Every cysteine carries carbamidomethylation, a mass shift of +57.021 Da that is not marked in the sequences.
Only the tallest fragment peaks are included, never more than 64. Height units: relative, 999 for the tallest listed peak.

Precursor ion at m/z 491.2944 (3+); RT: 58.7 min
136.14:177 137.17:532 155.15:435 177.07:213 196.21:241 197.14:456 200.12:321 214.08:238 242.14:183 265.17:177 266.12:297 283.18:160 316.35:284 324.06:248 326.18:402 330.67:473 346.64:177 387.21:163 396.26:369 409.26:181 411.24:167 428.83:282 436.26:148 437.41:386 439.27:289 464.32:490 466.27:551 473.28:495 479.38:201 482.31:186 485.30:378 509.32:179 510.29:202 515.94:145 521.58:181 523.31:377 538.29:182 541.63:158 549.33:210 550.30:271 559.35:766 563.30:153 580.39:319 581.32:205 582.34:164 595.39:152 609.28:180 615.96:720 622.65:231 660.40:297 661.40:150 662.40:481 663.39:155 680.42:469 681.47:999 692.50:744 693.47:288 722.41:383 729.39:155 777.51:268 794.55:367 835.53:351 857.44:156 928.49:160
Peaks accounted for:
155.15 y1 +K(+8.01)
283.18 y2 +Q
396.26 y3 +L
509.32 y4 +I
580.39 y5 +A
681.47 y6 +T
794.55 y7 +L
466.27 y8^2 +H
559.35 y10^2 +GE
615.96 y11^2 +L
411.24 y11^3
242.14 b2 +QL
482.31 b9^2
595.39 b11^2 +IL
137.17 y1-H2O
265.17 y2-H2O
777.51 y7-NH3
523.31 b5-H2O
660.40 b6-H2O
387.21 b7-H2O^2
214.08 a2
485.30 precursor-H2O^3
661.40 b6-H2O 13C
Candidates:
* QLLGEHLTAILQK(+8.01) [0.99]
PTMs: a heavy SILAC label on K13
Theoretical neutral mass: 1470.8650 Da
Precursor error: -2.4 ppm
Matched intensity: 42%
Cleavages seen: 10 of 12

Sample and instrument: organism=Homo sapiens. The sample: strain: HEK293 Flp-In T-REx; material: whole cell lysate; medium: SILAC DMEM high glucose with 10% dialyzed FBS; time: 72 h after siRNA transfection; silac mix: TRABD siRNA versus non-targeting siRNA. The proteins underwent trypsin digestion. Fragmentation was carried out by HCD, with Orbitrap Ascend as the instrument. The fragment scans are low resolution (about ±0.5 m/z).